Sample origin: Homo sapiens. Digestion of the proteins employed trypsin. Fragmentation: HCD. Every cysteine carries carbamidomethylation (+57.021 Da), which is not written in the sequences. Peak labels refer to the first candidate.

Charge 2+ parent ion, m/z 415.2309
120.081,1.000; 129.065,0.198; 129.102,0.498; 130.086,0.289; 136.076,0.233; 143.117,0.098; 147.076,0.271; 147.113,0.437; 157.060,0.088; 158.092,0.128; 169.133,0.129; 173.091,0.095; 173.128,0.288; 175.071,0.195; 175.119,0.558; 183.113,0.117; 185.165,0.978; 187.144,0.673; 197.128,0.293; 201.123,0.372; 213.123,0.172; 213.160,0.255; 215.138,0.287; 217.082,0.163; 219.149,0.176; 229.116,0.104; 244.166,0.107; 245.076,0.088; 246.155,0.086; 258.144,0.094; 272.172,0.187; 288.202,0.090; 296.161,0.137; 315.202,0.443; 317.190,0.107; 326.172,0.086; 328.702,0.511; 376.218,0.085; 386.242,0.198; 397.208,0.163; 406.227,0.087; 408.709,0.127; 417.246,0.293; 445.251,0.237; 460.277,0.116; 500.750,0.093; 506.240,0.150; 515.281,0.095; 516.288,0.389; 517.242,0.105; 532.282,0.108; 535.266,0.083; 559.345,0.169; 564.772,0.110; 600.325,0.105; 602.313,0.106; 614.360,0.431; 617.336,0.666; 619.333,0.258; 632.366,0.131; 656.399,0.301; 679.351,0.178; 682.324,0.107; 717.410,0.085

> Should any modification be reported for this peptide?
Yes. On the peptide: acetylation on the N-terminus.

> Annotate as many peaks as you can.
{"158.09": "y1-NH3", "175.12": "y1", "213.12": "b2", "246.16": "y2", "296.16": "b3-H2O", "317.19": "y3", "406.23": "parent-H2O++", "445.25": "y4", "516.29": "y5", "617.34": "y6"}

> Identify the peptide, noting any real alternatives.
[Acetyl]-AVTAQAAR
Conf.: 99%